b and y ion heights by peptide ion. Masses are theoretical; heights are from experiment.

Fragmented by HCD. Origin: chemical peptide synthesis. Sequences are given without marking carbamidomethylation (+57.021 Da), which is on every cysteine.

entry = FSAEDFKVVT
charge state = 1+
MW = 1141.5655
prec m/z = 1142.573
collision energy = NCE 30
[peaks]
219.134;1 y2
235.108;8 b2
306.145;4 b3
435.187;19 b4
446.297;21 y4
550.214;51 b5
593.366;7 y5
697.283;28 b6
708.393;2 y6
825.378;27 b7
837.435;1 y7
908.472;1 y8
924.446;100 b8
995.504;4 y9
1023.515;39 b9

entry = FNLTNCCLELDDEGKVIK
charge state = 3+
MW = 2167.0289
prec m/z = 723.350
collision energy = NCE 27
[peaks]
147.113;41 y1
260.197;15 y2
262.119;67 b2
375.203;18 b3
508.785;8 y9^2
544.382;8 y5
709.863;14 y12^2
788.451;18 y7
789.879;19 y13^2
846.900;53 y14^2
897.424;91 y15^2
903.478;34 y8
953.966;100 y16^2
1010.988;24 y17^2
1016.562;30 y9
1145.605;11 y10
1258.689;15 y11

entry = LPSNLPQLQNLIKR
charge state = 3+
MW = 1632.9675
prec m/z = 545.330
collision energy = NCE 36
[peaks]
175.119;26 y1
211.144;10 b2
298.176;1 b3
303.214;13 y2
322.216;3 y5^2
386.245;1 y6^2
412.219;44 b4
416.298;23 y3
442.787;6 y7^2
506.817;6 y8^2
525.303;24 b5
529.382;17 y4
555.343;100 y9^2
611.885;12 y10^2
622.356;4 b6
643.425;60 y5
668.907;5 y11^2
712.423;16 y12^2
750.414;20 b7
760.949;6 y13^2
771.484;48 y6
863.499;2 b8
884.568;45 y7
1012.626;15 y8
1109.679;77 y9
1222.763;3 y10

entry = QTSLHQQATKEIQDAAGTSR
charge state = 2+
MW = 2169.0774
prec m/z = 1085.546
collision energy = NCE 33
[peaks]
230.114;11 b2
420.220;13 y4
562.294;100 y6
562.296;100 b10^2
567.289;39 b5
677.321;40 y7
805.380;38 y8
870.935;63 y16^2
918.464;19 y9
970.993;32 y18^2
1047.506;46 y10
1175.601;30 y11
1276.649;42 y12
1347.686;50 y13
1475.745;16 y14
1603.803;11 y15

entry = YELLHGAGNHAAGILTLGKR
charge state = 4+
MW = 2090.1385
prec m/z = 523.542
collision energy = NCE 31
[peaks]
175.119;27 y1
180.621;4 y3^2
237.163;17 y4^2
287.687;21 y5^2
293.113;85 b2
303.214;9 y2
344.229;17 y6^2
360.235;84 y3
364.846;3 b10^3
379.568;11 y11^3
406.197;30 b3
429.282;11 y8^2
431.211;11 b13^3
436.590;6 y13^3
464.801;30 y9^2
473.319;60 y4
479.276;21 y15^3
519.281;66 b4
524.962;100 y16^3
540.283;15 b16^3
546.765;24 b10^2
562.657;38 y17^3
574.367;87 y5
582.283;18 b11^2
600.352;71 y18^3
617.802;12 b12^2
643.366;37 y19^3
646.313;84 b13^2
654.381;7 y13^2
656.340;23 b5
687.451;28 y6
702.855;69 b14^2
718.410;28 y15^2
759.397;28 b15^2
784.399;7 b7
786.940;14 y16^2
857.557;22 y8
928.594;22 y9
955.463;8 b9

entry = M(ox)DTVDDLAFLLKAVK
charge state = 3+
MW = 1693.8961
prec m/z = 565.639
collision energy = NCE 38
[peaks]
147.113;71 y1
246.181;26 y2
263.070;64 b2
317.218;48 y3
364.117;27 b3
409.779;29 y7^2
445.313;69 y4
501.839;13 y9^2
558.397;84 y5
578.213;17 b5
671.481;79 y6
693.240;35 b6
818.550;100 y7
889.587;51 y8

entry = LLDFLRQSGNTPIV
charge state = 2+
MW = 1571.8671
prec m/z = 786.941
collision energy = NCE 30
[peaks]
227.175;19 b2
231.170;11 y2
328.223;100 y3
342.202;17 b3
429.271;12 y4
489.271;8 b4
572.809;8 b10^2
600.335;2 y6
602.355;4 b5
623.333;29 b11^2
671.859;14 b12^2
728.401;4 b13^2
758.456;11 b6
886.515;10 b7
971.527;11 y9
973.547;12 b8
1030.568;10 b9
1084.611;4 y10
1144.611;29 b10
1231.679;5 y11
1245.659;98 b11
1346.706;11 y12
1455.795;2 b13

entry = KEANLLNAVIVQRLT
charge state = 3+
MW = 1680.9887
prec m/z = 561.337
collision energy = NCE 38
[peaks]
120.066;13 y1
258.145;2 b2
308.692;2 y5^2
329.182;3 b3
335.200;7 b6^2
389.251;11 y3
392.222;4 b7^2
427.740;11 b8^2
443.225;7 b4
517.309;43 y4
556.309;43 b5
616.378;73 y5
669.393;20 b6
729.462;100 y6
783.436;23 b7
828.530;17 y7
854.473;27 b8
899.567;6 y8
953.541;11 b9
1013.610;8 y9

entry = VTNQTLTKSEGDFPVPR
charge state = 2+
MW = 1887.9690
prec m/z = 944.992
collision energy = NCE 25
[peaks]
175.119;12 y1
272.172;15 y2
443.225;4 b4
468.293;14 y4
544.273;7 b5
615.361;100 y5
657.357;9 b6
723.883;7 y13^2
730.388;5 y6
758.404;3 b7
787.410;16 y7
787.912;5 y14^2
844.934;32 y15^2
886.499;7 b8
895.458;13 y16^2
916.452;17 y8
973.531;7 b9
1003.484;34 y9
1102.574;8 b10
1131.579;16 y10
1232.627;31 y11
1274.622;65 b12
1345.711;17 y12
1421.691;5 b13
1446.759;10 y13
1617.812;6 b15

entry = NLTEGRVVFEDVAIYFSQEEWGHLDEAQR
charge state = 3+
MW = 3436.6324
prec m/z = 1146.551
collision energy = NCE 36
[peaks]
175.119;63 y1
228.134;30 b2
303.178;8 y2
374.215;41 y3
434.717;10 y7^2
503.257;88 y4
618.284;42 y5
630.815;48 b11^2
671.347;18 b6
680.349;14 b12^2
731.368;46 y6
770.416;14 b7
868.427;31 y7
869.484;36 b8
925.449;68 y8
927.475;11 b16^2
1016.552;14 b9
1111.528;50 y9
1145.595;16 b10
1240.571;33 y10
1260.622;100 b11
1359.690;13 b12
1369.613;21 y11
1430.727;48 b13
1497.672;10 y12
1543.812;16 b14
1584.704;26 y13
1731.772;11 y14

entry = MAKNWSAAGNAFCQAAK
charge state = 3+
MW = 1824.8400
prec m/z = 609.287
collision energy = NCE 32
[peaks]
147.113;17 y1
203.085;9 b2
218.150;14 y2
289.187;18 y3
331.180;2 b3
359.671;5 b6^2
362.676;9 y6^2
395.189;9 b7^2
398.195;4 y7^2
417.246;15 y4
430.708;1 b8^2
445.223;10 b4
455.216;1 y8^2
459.219;5 b9^2
516.240;10 b10^2
551.759;12 b11^2
577.276;82 y5
598.280;1 y12^2
631.302;9 b5
718.334;11 b6
724.345;100 y6
789.371;23 b7
795.382;54 y7
812.388;6 y15^2
847.907;5 y16^2
860.408;7 b8
909.425;23 y8
917.430;10 b9
966.446;42 y9
1031.473;5 b10
1037.483;20 y10
1102.510;2 b11
1108.520;6 y11
1195.552;2 y12